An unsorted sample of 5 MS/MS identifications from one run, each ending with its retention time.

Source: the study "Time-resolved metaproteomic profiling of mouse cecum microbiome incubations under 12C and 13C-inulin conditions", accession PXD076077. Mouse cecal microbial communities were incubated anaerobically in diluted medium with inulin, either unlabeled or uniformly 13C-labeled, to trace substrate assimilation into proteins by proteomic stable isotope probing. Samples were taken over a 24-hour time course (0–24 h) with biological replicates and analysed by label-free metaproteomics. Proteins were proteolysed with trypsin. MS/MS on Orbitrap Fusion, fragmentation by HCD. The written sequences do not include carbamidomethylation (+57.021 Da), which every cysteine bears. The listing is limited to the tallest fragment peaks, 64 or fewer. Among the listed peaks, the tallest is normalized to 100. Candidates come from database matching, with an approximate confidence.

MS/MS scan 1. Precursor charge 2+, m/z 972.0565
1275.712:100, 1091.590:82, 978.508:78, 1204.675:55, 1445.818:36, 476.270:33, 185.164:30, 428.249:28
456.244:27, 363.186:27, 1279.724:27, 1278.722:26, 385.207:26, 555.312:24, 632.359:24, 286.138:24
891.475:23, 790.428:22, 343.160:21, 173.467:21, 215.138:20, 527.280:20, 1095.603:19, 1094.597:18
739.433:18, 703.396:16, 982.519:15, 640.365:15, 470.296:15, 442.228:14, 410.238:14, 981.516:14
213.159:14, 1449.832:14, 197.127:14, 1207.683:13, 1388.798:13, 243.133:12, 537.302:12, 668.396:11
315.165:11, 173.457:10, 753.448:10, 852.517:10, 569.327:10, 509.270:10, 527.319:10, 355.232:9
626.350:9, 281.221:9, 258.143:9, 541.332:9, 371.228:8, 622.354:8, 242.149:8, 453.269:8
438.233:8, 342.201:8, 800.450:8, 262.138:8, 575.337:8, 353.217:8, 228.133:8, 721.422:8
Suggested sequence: VLN(deam)GLGIAIISTSAGVITDK
Assignment confidence: near certain
Explained peaks: a2 (185.164); int IT-H2O (197.127); b2 (213.159); int IT (215.138); int GLG (228.133); int GIA (242.149); y2 (262.138); int LN(deam)G (286.138); int SAGV (315.165); int N(deam)GLG (343.160); int LGIA (355.232); y3 (363.186); int GVIT (371.228); b4 (385.207); y4 (476.270); a6 (527.319); b6-H2O (537.302); b6 (555.312); y5 (575.337); y6 (632.359); b7 (668.396); y7 (703.396); b8-H2O (721.422); b8 (739.433); y8 (790.428); b9 (852.517); y9 (891.475); y10 (978.508); y11 (1091.590); y12 (1204.675); y13 (1275.712); y14 (1388.798); y15 (1445.818); b16-H2O (1449.832)
tR = 76.5 min

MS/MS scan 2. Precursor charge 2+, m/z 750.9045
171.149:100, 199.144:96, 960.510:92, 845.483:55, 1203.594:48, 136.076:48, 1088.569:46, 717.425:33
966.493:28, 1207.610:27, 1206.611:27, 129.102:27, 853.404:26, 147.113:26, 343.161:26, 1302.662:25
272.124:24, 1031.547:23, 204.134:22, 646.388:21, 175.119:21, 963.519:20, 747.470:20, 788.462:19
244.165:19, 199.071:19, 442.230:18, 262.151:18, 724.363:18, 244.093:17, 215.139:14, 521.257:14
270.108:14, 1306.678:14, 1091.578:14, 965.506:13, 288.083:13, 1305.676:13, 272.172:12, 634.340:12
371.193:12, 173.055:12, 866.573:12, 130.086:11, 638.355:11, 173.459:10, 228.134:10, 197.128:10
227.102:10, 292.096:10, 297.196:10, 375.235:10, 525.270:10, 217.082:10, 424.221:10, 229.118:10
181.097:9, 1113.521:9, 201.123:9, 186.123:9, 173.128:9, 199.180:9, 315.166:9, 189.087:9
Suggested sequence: VVVDGAN(deam)GAASALISR
Assignment confidence: near certain
Explained peaks: a2 (171.149); int DG (173.055); int IS-CO (173.128); y1 (175.119); b2 (199.144); int IS (201.123); int DGA (244.093); y2 (262.151); int VDG (272.124); int VDGA (343.161); int VVDG (371.193); y3 (375.235); y6 (646.388); y7 (717.425); y8 (788.462); y9 (845.483); y10 (960.510); y11 (1031.547); y12 (1088.569); y13 (1203.594); y14 (1302.662)
tR = 40.8 min

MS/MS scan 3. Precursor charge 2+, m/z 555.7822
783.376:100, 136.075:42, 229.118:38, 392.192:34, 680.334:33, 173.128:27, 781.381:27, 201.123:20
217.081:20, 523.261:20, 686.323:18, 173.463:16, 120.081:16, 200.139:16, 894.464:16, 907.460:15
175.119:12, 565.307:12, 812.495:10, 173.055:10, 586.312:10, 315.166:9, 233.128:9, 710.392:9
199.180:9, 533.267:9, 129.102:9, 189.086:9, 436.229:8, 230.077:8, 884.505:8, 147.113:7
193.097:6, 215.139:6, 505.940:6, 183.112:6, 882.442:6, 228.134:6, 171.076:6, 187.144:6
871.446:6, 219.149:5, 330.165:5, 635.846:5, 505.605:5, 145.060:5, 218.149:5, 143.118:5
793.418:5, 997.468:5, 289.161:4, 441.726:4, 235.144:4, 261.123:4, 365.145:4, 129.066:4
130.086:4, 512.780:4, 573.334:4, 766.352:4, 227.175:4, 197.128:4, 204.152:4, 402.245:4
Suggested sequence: LN(deam)VPYSFNR
Assignment confidence: near certain
Explained peaks: imm. F (120.081); imm. Y (136.075); y1 (175.119); int VP (197.128); a2 (201.123); b2 (229.118); int PY-CO (233.128); int PY (261.123); y2 (289.161); y6²⁺ (392.192); y3 (436.229); y7²⁺ (441.726); y4 (523.261); y5 (686.323); y6-NH3 (766.352); y6 (783.376); y7 (882.442); y8 (997.468)
tR = 42.5 min

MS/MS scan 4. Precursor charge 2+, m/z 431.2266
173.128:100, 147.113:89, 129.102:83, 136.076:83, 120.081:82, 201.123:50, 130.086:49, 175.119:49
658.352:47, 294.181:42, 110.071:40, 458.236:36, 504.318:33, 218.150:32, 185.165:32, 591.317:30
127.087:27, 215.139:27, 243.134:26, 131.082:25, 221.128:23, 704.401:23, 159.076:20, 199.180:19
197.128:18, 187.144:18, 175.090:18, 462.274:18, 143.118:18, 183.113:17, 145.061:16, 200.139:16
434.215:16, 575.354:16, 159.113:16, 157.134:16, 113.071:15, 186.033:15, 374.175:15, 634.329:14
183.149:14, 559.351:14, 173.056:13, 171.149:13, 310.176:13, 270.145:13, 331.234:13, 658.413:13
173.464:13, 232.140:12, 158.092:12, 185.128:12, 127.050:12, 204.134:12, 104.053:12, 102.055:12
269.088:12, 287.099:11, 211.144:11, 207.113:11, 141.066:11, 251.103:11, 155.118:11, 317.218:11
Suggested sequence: N(deam)GNAPIFK
Assignment confidence: near certain
Explained peaks: imm. F (120.081); y1-H2O (129.102); y1-NH3 (130.086); a2 (145.061); y1 (147.113); b2 (173.056); b3-H2O (269.088); b3 (287.099); y2 (294.181); y4 (504.318); y5 (575.354)
tR = 22.5 min

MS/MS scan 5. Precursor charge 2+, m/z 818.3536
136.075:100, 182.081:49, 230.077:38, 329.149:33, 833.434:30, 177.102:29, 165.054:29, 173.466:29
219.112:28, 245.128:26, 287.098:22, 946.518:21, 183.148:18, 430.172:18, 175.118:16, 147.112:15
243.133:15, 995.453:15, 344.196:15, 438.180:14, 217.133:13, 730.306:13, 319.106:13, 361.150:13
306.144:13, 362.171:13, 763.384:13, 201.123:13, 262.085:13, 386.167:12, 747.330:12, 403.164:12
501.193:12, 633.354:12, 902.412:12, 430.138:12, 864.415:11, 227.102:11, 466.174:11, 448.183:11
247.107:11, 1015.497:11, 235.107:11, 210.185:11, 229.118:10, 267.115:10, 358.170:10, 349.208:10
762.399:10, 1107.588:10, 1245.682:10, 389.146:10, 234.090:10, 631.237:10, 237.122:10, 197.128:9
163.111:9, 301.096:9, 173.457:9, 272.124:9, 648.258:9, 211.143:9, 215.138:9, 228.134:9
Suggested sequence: NDGVDFVLECTGFY
Assignment confidence: near certain
Explained peaks: imm. Y (136.075); y1 (182.081); b2 (230.077); int DGV (272.124); b3 (287.098); int CTG-H2O (301.096); int TGF (306.144); int CTG (319.106); y2 (329.149); a4 (358.170); int VDF (362.171); b4 (386.167); int LEC (403.164); int CTGF (466.174); b5 (501.193); b6-NH3 (631.237); b6 (648.258); b7-NH3 (730.306); b7 (747.330)
tR = 77.9 min